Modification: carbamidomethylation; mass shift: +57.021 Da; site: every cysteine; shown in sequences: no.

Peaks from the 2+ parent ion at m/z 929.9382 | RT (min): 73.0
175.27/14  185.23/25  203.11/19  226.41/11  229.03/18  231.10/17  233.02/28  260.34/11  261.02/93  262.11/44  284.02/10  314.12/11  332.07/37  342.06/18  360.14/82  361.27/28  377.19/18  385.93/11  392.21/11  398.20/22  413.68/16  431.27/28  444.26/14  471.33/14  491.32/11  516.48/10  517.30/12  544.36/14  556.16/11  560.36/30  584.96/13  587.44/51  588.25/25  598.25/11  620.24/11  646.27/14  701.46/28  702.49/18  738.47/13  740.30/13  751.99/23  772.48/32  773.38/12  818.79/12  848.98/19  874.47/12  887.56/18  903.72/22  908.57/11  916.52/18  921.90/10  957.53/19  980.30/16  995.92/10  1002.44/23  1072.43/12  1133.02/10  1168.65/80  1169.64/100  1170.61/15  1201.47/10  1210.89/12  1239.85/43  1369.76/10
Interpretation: MEVMEAPDALANPIDSR
Match probability: 99%
Mods: none | Chemical formula: C77H127N21O28S2 | Error: +0.9 ppm | Backbone bonds with an ion: 11 of 16 | Taxon: Methylorubrum extorquens | Precursor neutral mass: 1857.862 Da | Order not shown by the fragments: M1-E2, P7-L10, D15-S16
Interpreted peaks:
175.27 y1
233.02 a2
261.02 b2
332.07 a3
342.06 b3-H2O
360.14 b3
361.27 b3 13C
377.19 y3
491.32 b4
584.96 y11^2
587.44 y5
588.25 y5 13C
620.24 b5
701.46 y6
772.48 y7
773.38 y7 13C
1168.65 y11
1239.85 y12
1369.76 b13

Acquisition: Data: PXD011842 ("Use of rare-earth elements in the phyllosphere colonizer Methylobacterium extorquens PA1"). The sample was obtained from Methylorubrum extorquens PA1. Sample details: strain: PA1; material: bacterial cells. Enzyme used for proteolysis: trypsin. The mass spectrometer used was Orbitrap Fusion, with HCD as the fragmentation method. MS2 resolution: low (0.5 m/z tolerance).